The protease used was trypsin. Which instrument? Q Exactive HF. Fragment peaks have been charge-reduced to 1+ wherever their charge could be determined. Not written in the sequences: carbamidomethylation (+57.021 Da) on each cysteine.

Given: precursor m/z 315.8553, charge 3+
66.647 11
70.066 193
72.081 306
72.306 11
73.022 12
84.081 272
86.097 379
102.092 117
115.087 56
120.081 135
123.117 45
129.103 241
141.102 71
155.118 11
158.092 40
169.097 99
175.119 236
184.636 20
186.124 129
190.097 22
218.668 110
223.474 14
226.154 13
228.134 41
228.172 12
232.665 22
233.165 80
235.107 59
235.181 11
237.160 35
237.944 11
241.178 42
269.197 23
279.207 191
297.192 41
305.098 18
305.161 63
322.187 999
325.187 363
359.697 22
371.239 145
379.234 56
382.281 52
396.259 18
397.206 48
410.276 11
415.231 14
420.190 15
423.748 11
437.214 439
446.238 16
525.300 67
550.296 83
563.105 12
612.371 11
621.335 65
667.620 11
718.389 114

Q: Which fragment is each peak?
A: 175.119 is y1, 322.187 is y2, 437.214 is y3, 550.296 is y4, 621.335 is y5, 718.389 is y6, 359.697 is y6++, 423.748 is y7++, 228.172 is b2, 396.259 is b4, 158.092 is y1-NH3, 305.161 is y2-NH3, 420.190 is y3-NH3, 415.231 is y7-NH3++, 379.234 is b4-NH3, 141.102 is internal PA-CO, 169.097 is internal PA, 226.154 is internal KP, 297.192 is internal KPA, 397.206 is internal PALD, 410.276 is internal KPAL, 70.066 is imm(P), 72.081 is imm(V), 84.081 is imm(K-NH3), 86.097 is imm(L/I), 120.081 is imm(F)

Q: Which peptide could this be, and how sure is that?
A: VKPALDFR (0.99)

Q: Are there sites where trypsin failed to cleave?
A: There are none.

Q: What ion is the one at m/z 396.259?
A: Peak at m/z 396.259, assigned b4: the first 4 residues (VKPA), charge 1+.

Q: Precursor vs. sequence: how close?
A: The error is -0.3 ppm, given a calculated m/z of 315.8554.

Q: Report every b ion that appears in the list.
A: b2 and b4.